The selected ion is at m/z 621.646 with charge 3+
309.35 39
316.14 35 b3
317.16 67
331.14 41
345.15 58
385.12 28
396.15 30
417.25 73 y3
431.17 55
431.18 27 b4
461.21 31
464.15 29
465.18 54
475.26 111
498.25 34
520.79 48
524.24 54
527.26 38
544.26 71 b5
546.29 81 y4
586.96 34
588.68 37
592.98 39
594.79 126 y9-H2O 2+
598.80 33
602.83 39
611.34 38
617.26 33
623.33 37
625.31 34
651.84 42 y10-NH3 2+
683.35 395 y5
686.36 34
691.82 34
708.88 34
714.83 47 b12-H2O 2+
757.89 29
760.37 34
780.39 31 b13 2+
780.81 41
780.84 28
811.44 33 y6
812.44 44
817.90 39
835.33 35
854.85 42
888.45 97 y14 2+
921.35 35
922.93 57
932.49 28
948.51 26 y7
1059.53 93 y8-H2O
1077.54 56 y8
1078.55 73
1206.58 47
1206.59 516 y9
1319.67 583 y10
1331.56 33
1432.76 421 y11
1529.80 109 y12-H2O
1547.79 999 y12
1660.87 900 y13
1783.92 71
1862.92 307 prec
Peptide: SDIDLLEEHKHEIER (prob. 0.99)
Calculated monoisotopic mass: 1861.9170 Da
Explained intensity: 74%
Cleavages seen: 13 of 14
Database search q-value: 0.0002
Observed mass: 1861.916 Da
Order taken from the database: E14-R15

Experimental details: Source organism: Homo sapiens. Digest: trypsin. Analysis was carried out on timsTOF Pro. Charge deconvolution was applied to those fragments whose charge was readable.